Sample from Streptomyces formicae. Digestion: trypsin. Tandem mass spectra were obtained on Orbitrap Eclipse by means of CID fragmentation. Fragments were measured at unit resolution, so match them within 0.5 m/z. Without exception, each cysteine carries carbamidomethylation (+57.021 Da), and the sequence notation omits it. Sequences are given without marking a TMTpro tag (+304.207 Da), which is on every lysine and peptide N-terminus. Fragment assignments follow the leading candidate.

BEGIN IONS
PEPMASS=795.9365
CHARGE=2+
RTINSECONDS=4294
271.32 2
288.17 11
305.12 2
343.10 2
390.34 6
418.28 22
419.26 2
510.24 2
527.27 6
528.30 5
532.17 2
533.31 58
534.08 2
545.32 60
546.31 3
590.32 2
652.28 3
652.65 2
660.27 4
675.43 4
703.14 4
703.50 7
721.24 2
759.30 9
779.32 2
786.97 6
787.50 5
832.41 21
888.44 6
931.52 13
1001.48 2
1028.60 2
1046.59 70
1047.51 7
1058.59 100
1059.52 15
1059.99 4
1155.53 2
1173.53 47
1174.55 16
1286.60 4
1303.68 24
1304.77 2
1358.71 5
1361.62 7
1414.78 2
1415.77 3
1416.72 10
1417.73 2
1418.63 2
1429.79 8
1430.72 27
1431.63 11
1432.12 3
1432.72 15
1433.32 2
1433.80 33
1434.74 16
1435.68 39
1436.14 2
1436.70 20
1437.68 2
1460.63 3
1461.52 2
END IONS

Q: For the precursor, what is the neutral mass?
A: 1589.858 Da. Working: subtract the proton mass 1.00728 from the m/z, then multiply by 2.

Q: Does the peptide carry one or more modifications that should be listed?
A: No, none to report.

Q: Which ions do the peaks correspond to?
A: 288.17: y2+, 545.32: y4+, 660.27: y5+, 759.30: y6+, 888.44: y7+, 1001.48: y8+, 1058.59: y9+, 1173.53: y10+, 418.28: b1+, 533.31: b2+, 590.32: b3+, 703.50: b4+, 832.41: b5+, 931.52: b6+, 1046.59: b7+, 1303.68: b9+, 1416.72: b10+, 527.27: y4-H2O+, 1155.53: y10-H2O+, 1028.60: b7-H2O+, 1286.60: b9-NH3+, 390.34: a1+, 675.43: a4+, 786.97: precursor-H2O++, 419.26: b1+ 13C, 546.31: y4+ 13C, 1047.51: b7+ 13C, 1059.52: y9+ 13C, 1304.77: b9+ 13C, 1417.73: b10+ 13C

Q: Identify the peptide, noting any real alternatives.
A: IDGLEVDQELR, probability 0.99

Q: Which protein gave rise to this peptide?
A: Aminopeptidase N (KY5_2765, A0A291Q8I6), residues 683 to 693.

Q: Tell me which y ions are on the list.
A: y2, y4, y5, y6, y7, y8, y9 and y10.

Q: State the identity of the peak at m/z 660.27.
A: The signal at m/z 660.27 is annotated y5+: the last 5 residues (DQELR), charge 1+.